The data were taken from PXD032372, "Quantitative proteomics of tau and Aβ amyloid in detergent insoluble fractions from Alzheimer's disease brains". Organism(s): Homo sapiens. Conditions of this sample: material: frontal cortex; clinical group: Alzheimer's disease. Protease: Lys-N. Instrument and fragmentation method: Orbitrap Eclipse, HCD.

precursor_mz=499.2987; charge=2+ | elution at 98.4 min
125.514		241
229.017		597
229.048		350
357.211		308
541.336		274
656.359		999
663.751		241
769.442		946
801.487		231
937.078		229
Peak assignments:
357.211: b3
541.336: b5
656.359: b6
769.442: b7
Top hit: KDILADLIP
Chance of being right: 0.99
Monoisotopic mass: 996.5855 Da | Error: -2.7 ppm | Intensity explained: 57% | Cleavages seen: 4 of 8 | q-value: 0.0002 | Protein match: Citrate synthase, mitochondrial (CS, O75390) | Observed mass: 996.583 Da | Residues the ladder does not order: K1-I3, L4-A5, I8-P9